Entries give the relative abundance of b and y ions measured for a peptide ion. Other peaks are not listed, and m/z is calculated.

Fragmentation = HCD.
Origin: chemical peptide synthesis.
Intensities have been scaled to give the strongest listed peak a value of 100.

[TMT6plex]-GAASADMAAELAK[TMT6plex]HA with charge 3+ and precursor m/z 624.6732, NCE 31
227.114	68	y(2)
292.690	13	y(3)(2+)
328.208	22	y(4)(2+)
358.229	2	b(2)
384.750	35	y(5)(2+)
449.271	16	y(6)(2+)
484.790	19	y(7)(2+)
520.309	10	y(8)(2+)
584.372	48	y(3)
585.829	18	y(9)(2+)
587.335	7	b(5)
655.409	74	y(4)
702.362	97	b(6)
768.493	33	y(5)
823.453	100	b(13)(2+)
833.402	33	b(7)
897.536	21	y(6)
904.440	33	b(8)
968.573	17	y(7)
975.477	16	b(9)
1039.610	6	y(8)
1104.519	29	b(10)
1217.603	6	b(11)
1288.641	4	b(12)

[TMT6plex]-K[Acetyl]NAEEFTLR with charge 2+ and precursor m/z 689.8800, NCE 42
175.119	100	y(1)
288.203	15	y(2)
357.703	5	b(4)(2+)
389.251	8	y(3)
400.276	35	b(1)
514.319	40	b(2)
536.319	26	y(4)
585.356	30	b(3)
665.362	18	y(5)
714.398	54	b(4)
794.404	4	y(6)
843.441	59	b(5)
865.441	10	y(7)
979.484	14	y(8)
990.509	14	b(6)
1091.557	5	b(7)

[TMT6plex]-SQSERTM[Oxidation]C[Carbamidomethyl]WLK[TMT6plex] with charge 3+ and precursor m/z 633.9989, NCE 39
317.202	15	b(1)
338.223	1	y(3)(2+)
376.276	100	y(1)
409.222	24	b(5)(2+)
418.239	10	y(4)(2+)
445.261	16	b(2)
459.746	7	b(6)(2+)
489.360	76	y(2)
532.293	14	b(3)
533.263	3	b(7)(2+)
620.331	6	y(7)(2+)
661.335	29	b(4)
675.439	40	y(3)
706.318	1	b(9)(2+)
728.368	2	y(9)(2+)
762.860	1	b(10)(2+)
792.397	1	y(10)(2+)
817.437	5	b(5)
835.470	19	y(4)
1524.714	2	b(10)

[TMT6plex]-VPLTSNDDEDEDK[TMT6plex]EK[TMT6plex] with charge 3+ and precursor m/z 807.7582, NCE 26
329.239	51	b(1)
376.276	6	y(1)
431.792	24	y(3)(2+)
489.305	4	y(4)(2+)
505.318	2	y(2)
539.375	2	b(3)
553.827	16	y(5)(2+)
611.340	4	y(6)(2+)
640.423	1	b(4)
675.861	13	y(7)(2+)
733.375	12	y(8)(2+)
790.888	1	y(9)(2+)
847.910	2	y(10)(2+)
862.576	2	y(3)
891.426	3	y(11)(2+)
941.950	5	y(12)(2+)
956.525	4	b(7)
958.978	1	b(13)(2+)
998.492	2	y(13)(2+)
1023.499	5	b(14)(2+)
1047.018	100	y(14)(2+)
1071.552	5	b(8)
1200.595	1	b(9)
1315.621	4	b(10)
1559.691	5	b(12)

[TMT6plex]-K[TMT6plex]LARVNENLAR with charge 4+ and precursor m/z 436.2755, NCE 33
175.119	81	y(1)
246.156	28	y(2)
294.218	16	b(1)(2+)
309.888	14	b(4)(3+)
350.760	20	b(2)(2+)
359.240	26	y(3)
380.925	7	b(6)(3+)
386.278	25	b(3)(2+)
423.940	24	b(7)(3+)
461.954	100	b(8)(3+)
473.283	34	y(4)
499.649	49	b(9)(3+)
513.863	5	b(5)(2+)
521.791	5	y(9)(2+)
523.328	43	b(10)(3+)
578.333	13	y(10)(2+)
602.326	16	y(5)
635.406	7	b(7)(2+)
692.427	37	b(8)(2+)
716.369	11	y(6)
748.969	6	b(9)(2+)
815.437	7	y(7)

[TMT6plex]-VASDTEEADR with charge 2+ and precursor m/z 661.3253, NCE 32
175.119	100	y(1)
329.239	27	b(1)
361.183	22	y(3)
400.276	18	b(2)
490.226	20	y(4)
602.335	52	b(4)
720.316	58	y(6)
832.425	31	b(6)
922.375	16	y(8)
961.468	35	b(7)
993.412	37	y(9)
1032.505	15	b(8)
1147.532	56	b(9)

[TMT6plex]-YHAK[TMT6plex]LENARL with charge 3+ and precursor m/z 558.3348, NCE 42
132.102	12	y(1)
265.650	35	b(2)(2+)
288.203	10	y(2)
301.168	11	b(3)(2+)
301.666	4	y(5)(2+)
359.240	13	y(3)
393.234	100	b(1)
473.283	50	y(4)
479.797	74	b(4)(2+)
530.292	61	b(2)
536.339	28	b(5)(2+)
536.837	28	y(7)(2+)
572.356	23	y(8)(2+)
600.861	49	b(6)(2+)
602.326	39	y(5)
640.885	67	y(9)(2+)
657.882	58	b(7)(2+)
693.401	46	b(8)(2+)
715.410	26	y(6)
1072.668	5	y(7)
1143.705	10	y(8)

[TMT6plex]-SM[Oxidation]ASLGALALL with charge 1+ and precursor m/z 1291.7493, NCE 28
317.202	3	b(1)
464.238	8	b(2)
535.275	12	b(3)
622.307	19	b(4)
735.391	43	b(5)
792.412	19	b(6)
863.449	54	b(7)
975.554	2	y(10)
976.534	83	b(8)
1047.571	97	b(9)
1160.655	100	b(10)

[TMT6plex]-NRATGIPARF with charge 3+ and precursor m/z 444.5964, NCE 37
166.086	11	y(1)
245.642	12	y(4)(2+)
250.661	26	b(2)(2+)
322.187	6	y(2)
344.213	18	b(1)
365.214	30	b(5)(2+)
393.224	14	y(3)
421.756	70	b(6)(2+)
470.282	26	b(7)(2+)
490.277	100	y(4)
494.788	4	y(9)(2+)
505.801	37	b(8)(2+)
603.361	7	y(5)
660.383	29	y(6)
672.399	2	b(4)
729.421	12	b(5)
761.430	18	y(7)
832.468	15	y(8)
842.505	18	b(6)
1010.594	2	b(8)

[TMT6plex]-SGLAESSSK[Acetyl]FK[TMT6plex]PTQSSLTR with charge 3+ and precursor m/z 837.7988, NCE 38
175.119	60	y(1)
276.167	9	y(2)
317.202	26	b(1)
374.224	30	b(2)
389.251	7	y(3)
476.283	8	y(4)
487.308	42	b(3)
558.345	32	b(4)
563.315	14	y(5)
623.869	16	y(9)(2+)
687.387	39	b(5)
691.373	10	y(6)
697.404	14	y(10)(2+)
774.419	17	b(6)
782.456	9	y(11)(2+)
792.421	9	y(7)
811.961	71	b(11)(2+)
825.972	9	y(12)(2+)
860.488	3	b(12)(2+)
861.452	14	b(7)
869.488	7	y(13)(2+)
889.474	100	y(8)
911.012	3	b(13)(2+)
913.004	14	y(14)(2+)
948.484	12	b(8)
975.041	6	b(14)(2+)
977.526	5	y(15)(2+)
1013.044	10	y(16)(2+)
1018.557	5	b(15)(2+)
1062.073	6	b(16)(2+)
1069.586	4	y(17)(2+)
1098.097	9	y(18)(2+)
1118.589	12	b(9)
1169.139	19	b(18)(2+)
1246.732	12	y(9)
1265.657	9	b(10)
1393.800	8	y(10)

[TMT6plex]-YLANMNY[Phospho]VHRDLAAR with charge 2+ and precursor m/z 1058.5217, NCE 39
175.119	48	y(1)
246.156	10	y(2)
317.193	10	y(3)
393.234	100	b(1)
430.277	73	y(4)
506.318	64	b(2)
545.304	28	y(5)
577.355	26	b(3)
691.398	31	b(4)
786.373	6	b(10)(2+)
822.438	14	b(5)
838.464	8	y(7)
936.481	18	b(6)
971.466	7	b(14)(2+)
1179.511	8	b(7)
1180.562	7	y(9)

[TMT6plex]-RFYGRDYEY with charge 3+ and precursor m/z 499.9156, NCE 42
182.081	100	y(1)
193.639	47	b(1)(2+)
267.173	12	b(2)(2+)
377.216	24	b(4)(2+)
386.271	6	b(1)
455.266	24	b(5)(2+)
512.780	18	b(6)(2+)
696.403	6	b(3)
753.424	29	b(4)
802.337	53	y(6)
965.400	24	y(7)
1112.468	24	y(8)

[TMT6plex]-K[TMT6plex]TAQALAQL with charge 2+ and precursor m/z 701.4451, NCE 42
132.102	4	y(1)
260.160	3	y(2)
444.282	100	y(4)
479.808	81	b(5)(2+)
536.350	25	b(6)(2+)
571.869	7	b(7)(2+)
587.428	6	b(1)
635.898	1	b(8)(2+)
688.476	3	b(2)
759.513	4	b(3)
887.571	10	b(4)
958.609	8	b(5)
1071.693	3	b(6)
1142.730	1	b(7)